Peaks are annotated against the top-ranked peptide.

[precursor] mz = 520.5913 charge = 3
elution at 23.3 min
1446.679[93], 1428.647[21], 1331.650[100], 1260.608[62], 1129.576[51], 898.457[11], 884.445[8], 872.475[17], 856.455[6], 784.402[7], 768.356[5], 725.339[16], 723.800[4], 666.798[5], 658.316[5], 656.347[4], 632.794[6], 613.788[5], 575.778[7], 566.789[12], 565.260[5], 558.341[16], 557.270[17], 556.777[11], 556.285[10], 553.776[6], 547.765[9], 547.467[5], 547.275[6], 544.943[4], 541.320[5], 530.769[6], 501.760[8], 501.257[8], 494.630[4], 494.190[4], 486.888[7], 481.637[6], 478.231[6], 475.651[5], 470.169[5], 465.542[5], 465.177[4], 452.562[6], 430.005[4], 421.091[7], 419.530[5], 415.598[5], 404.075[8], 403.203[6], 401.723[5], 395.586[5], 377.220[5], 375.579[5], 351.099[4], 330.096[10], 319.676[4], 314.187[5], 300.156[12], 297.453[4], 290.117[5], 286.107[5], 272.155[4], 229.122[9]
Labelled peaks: y4 = 558.341 | y7 +AQD = 872.475 | y8++ +E = 501.257 | y9 +Q = 1129.576 | y10 +M = 1260.608 | y11 +A = 1331.650 | y12 +D = 1446.679 | b2 +LD = 229.122 | b3 +A = 300.156 | y2-NH3 = 314.187 | y4-NH3 = 541.320 | y5-NH3 = 656.347 | y6-NH3 = 784.402 | y9-H2O++ = 556.285 | y9-NH3++ = 556.777 | y12-H2O = 1428.647 | a3 = 272.155 | y8++ 13C = 501.760
Peptide call: LDAMQEAQDQVRR
Confidence: confident
Elemental formula: C62H106N22O23S | Monoisotopic mass: 1558.7522 Da | Precursor error: -0.1 ppm | Share of listed intensity explained: 61% | Protein match: Intermediate filament-like cell shape determinant creS (creS, A0A0H3CD98) | Protein positions: 392-404 | Organism: Caulobacter vibrioides

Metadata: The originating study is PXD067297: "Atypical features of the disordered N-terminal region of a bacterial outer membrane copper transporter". Biological source: Caulobacter vibrioides NA1000. Experimental condition: strain: NA1000; medium: PYE. Proteolysis: trypsin. Source instrument: timsTOF Pro.